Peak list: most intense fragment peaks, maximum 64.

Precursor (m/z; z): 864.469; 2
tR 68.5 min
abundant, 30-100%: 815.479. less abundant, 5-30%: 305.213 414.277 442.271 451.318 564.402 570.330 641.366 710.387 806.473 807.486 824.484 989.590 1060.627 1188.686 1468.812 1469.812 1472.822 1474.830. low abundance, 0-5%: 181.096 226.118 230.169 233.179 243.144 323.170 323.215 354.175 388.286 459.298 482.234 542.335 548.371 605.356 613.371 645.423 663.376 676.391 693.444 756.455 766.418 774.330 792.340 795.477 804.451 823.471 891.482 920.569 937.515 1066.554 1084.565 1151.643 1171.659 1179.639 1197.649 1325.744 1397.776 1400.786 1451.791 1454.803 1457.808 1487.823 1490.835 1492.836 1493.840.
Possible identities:
#1 (+304.21)-HQAS(+79.97)INELK(+304.21) - 0.99
Modified residues: a TMTpro tag on the N-terminus, phosphorylation on S4 and a TMTpro tag on K9
Chemical formula: C60[13C]14H125N16[15N]4O24P
Calculated monoisotopic mass: 1726.9264 Da
Share of listed intensity explained: 58%
Backbone bonds with an ion: 8 of 8
Neutral mass: 1726.923 Da
Ion assignments:
305.213: intact tag
414.277: a1
442.271: b1
451.318: y1
542.335: a2
564.402: y2
570.330: b2
613.371: a3
641.366: b3
693.444: y3
710.387: b4-H3PO4
807.486: y4
815.479: parent-H3PO4++
823.471: b5-H3PO4
920.569: y5
937.515: b6-H3PO4
989.590: y6-H3PO4
1060.627: y7-H3PO4
1066.554: b7-H3PO4
1179.639: b8-H3PO4
1188.686: y8-H3PO4

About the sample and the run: Sample conditions: fraction: 1. Digested with trypsin. MS/MS fragmentation: HCD.